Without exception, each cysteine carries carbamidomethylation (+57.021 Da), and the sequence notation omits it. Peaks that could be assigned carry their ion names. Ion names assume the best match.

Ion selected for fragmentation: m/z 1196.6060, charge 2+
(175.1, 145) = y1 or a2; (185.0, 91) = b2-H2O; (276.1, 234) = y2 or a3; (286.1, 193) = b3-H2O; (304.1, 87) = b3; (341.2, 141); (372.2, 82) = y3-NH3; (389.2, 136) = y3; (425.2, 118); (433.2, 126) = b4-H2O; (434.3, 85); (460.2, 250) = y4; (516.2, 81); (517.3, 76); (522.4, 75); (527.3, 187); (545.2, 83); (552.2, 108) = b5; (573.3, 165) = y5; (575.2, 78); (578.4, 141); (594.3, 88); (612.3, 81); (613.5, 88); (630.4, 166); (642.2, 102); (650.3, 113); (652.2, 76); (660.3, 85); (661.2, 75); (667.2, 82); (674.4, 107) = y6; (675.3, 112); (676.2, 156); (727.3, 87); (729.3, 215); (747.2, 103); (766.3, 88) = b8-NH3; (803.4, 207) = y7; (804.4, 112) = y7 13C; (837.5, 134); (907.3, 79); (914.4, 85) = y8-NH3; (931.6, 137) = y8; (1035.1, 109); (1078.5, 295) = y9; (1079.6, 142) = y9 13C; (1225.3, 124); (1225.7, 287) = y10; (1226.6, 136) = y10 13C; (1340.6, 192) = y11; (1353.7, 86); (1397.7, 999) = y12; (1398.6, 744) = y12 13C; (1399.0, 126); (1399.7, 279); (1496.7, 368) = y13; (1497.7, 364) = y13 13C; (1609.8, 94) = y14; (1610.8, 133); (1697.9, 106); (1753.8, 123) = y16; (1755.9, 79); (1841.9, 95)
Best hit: TTTFTSGSLVGDFFQETLALTR
Posterior probability: 99%
Alternative assignments: none in contention
Modifications: none
Elemental formula: C107H166N26O36
Precursor mass error: +0.7 ppm
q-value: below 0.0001
Protein match: Transport permease protein (Tery_1079, Q116X6)
Protein's organism: Trichodesmium erythraeum
Observed mass: 2391.197 Da
Residues the ladder does not order: F4-T5, G7-S8, L20-R22

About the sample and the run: The material is from Trichodesmium erythraeum IMS101. Sample details: strain: IMS101. Peptides were generated by digestion with trypsin. Instrument used: Orbitrap Fusion. Fragment m/z values are accurate only to about 0.5.